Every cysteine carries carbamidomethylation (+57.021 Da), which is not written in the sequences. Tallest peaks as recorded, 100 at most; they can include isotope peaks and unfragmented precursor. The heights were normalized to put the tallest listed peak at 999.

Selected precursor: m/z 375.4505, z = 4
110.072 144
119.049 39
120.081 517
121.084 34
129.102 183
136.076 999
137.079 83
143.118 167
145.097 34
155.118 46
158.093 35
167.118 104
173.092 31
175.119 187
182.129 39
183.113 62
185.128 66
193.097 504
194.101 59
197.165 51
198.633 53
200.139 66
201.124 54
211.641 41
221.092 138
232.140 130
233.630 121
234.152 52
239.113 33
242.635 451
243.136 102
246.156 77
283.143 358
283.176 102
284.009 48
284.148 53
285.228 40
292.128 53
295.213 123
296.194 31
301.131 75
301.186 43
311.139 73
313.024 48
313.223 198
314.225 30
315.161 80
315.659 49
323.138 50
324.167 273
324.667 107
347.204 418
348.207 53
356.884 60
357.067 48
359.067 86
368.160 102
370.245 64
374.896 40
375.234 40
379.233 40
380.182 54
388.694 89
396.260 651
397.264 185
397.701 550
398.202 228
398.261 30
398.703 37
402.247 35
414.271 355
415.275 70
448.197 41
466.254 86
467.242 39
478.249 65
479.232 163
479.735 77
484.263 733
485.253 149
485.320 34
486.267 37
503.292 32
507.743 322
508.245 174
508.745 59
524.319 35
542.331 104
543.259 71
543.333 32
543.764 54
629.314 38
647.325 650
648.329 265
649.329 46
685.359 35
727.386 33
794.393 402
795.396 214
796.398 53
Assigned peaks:
175.119	y(1) +R
246.156	y(2) +A
347.204	y(3) +T
484.263	y(4) +H
242.635	y(4)(2+)
647.325	y(5) +Y
324.167	y(5)(2+)
794.393	y(6) +F
397.701	y(6)(2+)
479.232	y(7)(2+) +Y
507.743	y(8)(2+) +G
543.259	y(9)(2+) +A
200.139	b(2) +KA
313.223	b(3) +I
414.271	b(4) +T
542.331	b(6) +AG
158.093	y(1)-17
466.254	y(4)-18
233.630	y(4)-18(2+)
629.314	y(5)-18
315.161	y(5)-18(2+)
388.694	y(6)-18(2+)
182.129	b(2)-18
183.113	b(2)-17
295.213	b(3)-18
296.194	b(3)-17
396.260	b(4)-18
198.633	b(4)-18(2+)
234.152	b(5)-18(2+)
524.319	b(6)-18
285.228	a(3)
145.097	int TA-28
173.092	int TA
185.128	int AI
193.097	int GY-28
221.092	int GY
239.113	int HT
283.143	int YF-28
292.128	int AGY
301.131	int YH
311.139	int YF
368.160	int GYF
448.197	int FYH
110.072	imm H
120.081	imm F
136.076	imm Y
121.084	imm F 13C
137.079	imm Y 13C
194.101	int GY-28 13C
243.136	y(4)(2+) 13C
284.148	int YF-28 13C
314.225	b(3) 13C
324.667	y(5)(2+) 13C
348.207	y(3) 13C
397.264	b(4)-18 13C
398.202	y(6)(2+) 13C
398.703	y(6)(2+) 13C2
415.275	b(4) 13C
479.735	y(7)(2+) 13C
508.245	y(8)(2+) 13C
508.745	y(8)(2+) 13C2
543.333	b(6) 13C
543.764	y(9)(2+) 13C
648.329	y(5) 13C
649.329	y(5) 13C2
795.396	y(6) 13C
796.398	y(6) 13C2
Possible peptides:
1. KAITAGYFYHTAR (prob. 99%)
Mods: none
Formula: C70H103N19O18
Calculated monoisotopic mass: 1497.7728 Da
Precursor error: +0.0 ppm
Backbone bonds with an ion: 11 of 12
Source protein: Pre-mRNA-splicing factor ATP-dependent RNA helicase DHX16 (DHX16, O60231)
Protein positions: 941-953
Stretches of unproven order: K1-A2

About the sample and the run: The sample was sourced from Homo sapiens. Peptides were produced with trypsin as the protease. Fragmentation was done with HCD.